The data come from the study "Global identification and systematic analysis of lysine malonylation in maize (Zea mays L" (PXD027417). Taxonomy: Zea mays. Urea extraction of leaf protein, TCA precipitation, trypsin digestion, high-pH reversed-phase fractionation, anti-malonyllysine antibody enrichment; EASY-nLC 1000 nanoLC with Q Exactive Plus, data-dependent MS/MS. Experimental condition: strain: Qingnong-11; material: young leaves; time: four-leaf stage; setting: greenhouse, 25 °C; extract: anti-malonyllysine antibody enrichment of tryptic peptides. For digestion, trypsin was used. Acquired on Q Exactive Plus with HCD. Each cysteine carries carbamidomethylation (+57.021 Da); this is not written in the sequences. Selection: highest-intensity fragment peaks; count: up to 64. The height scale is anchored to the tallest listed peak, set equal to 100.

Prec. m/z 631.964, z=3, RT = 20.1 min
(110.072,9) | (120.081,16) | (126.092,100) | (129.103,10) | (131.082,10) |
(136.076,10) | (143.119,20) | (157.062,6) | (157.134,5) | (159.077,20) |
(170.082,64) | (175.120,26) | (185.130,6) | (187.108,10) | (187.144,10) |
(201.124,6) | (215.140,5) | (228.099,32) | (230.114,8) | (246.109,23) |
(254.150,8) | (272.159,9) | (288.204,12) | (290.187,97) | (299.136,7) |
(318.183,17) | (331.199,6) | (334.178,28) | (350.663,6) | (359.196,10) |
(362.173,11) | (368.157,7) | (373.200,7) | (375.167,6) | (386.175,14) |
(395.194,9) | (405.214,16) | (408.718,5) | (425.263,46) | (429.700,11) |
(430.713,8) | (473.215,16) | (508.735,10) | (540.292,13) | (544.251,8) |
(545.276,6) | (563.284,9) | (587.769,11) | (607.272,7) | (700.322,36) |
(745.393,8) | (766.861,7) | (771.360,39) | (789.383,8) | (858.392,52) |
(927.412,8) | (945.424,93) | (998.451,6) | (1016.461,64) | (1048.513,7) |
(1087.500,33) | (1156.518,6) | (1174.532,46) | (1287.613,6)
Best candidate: K(mal)FSSALSAASSACDHIR [99%]
Elemental formula: C78H124N24O29S; Cleavages seen: 13 of 16; Precursor neutral mass: 1892.870 Da
Matched peaks:
- 175.120: y1
- 288.204: y2
- 425.263: y3
- 540.292: y4
- 700.322: y5
- 350.663: y5 2+
- 771.360: y6
- 858.392: y7
- 429.700: y7 2+
- 945.424: y8
- 473.215: y8 2+
- 1016.461: y9
- 508.735: y9 2+
- 1087.500: y10
- 544.251: y10 2+
- 1174.532: y11
- 587.769: y11 2+
- 1287.613: y12
- 766.861: y15 2+
- 362.173: b2
- 607.272: b5
- 927.412: y8-H2O
- 998.451: y9-H2O
- 1156.518: y11-H2O
- 789.383: b7-H2O
- 395.194: b7-H2O 2+
- 430.713: b8-H2O 2+
- 187.108: a1
- 334.178: a2
- 131.082: internal-SA-CO
- 157.134: internal-AL-CO
- 159.077: internal-SA
- 185.130: internal-AL
- 201.124: internal-LS
- 228.099: internal-SSA-H2O
- 230.114: internal-SAA
- 246.109: internal-SSA
- 254.150: internal-SAL-H2O
- 272.159: internal-SAL
- 359.196: internal-SSAL
- 110.072: Imm-H
- 120.081: Imm-F